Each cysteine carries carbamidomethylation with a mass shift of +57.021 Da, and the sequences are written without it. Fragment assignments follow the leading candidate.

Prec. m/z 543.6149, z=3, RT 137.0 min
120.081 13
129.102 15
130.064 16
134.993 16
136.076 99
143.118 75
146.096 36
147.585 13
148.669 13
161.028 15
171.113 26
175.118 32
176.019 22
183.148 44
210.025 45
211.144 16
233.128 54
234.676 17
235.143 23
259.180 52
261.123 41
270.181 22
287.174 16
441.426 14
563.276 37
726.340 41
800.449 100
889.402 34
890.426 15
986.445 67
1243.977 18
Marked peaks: 175.118 = y1, 563.276 = y4, 726.340 = y5, 889.402 = y6, 986.445 = y7, 171.113 = b2, 270.181 = b3, 143.118 = a2, 183.148 = internal PL-CO, 211.144 = internal PL, 233.128 = internal YP-CO, 261.123 = internal YP, 136.076 = imm Y
Call: GLVYPLPYYAMWR (99%)
Modifications: none; Chemical formula: C81H113N17O17S; Intensity explained: 56%; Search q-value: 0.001; Order taken from the database: G1-L2, Y4-L6, A10-W12

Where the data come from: The study's record names Leishmania tarentolae and Trypanosoma cruzi cruzi. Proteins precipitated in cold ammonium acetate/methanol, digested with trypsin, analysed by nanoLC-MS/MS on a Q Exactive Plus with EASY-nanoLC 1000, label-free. Cleaved with trypsin.